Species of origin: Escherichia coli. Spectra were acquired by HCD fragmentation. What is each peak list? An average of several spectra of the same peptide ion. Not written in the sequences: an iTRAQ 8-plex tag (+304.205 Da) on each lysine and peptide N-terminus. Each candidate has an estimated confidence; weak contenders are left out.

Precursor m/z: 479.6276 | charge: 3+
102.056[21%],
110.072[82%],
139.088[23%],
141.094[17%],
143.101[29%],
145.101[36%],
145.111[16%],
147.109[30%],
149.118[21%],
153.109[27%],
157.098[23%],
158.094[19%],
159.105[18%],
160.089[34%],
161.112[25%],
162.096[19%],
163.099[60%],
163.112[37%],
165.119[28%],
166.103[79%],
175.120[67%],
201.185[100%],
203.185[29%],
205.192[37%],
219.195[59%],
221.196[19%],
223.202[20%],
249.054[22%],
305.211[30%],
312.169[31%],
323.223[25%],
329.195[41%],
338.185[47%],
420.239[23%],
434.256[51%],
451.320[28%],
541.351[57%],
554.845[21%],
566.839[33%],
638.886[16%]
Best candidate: ELEKPGR
Confidence: near certain
Mods: only the fixed ones
Theoretical neutral mass: 1435.8608 Da
Matched intensity: 20%
Cleavages seen: 3 of 6
Organism: Escherichia coli
Fragment annotation:
- imm E, 102.056
- y1-NH3, 158.094
- y1, 175.120
- whole tag, 305.211
- y3-NH3, 312.169
- y3, 329.195
- b1, 434.256
- b4²⁺, 554.845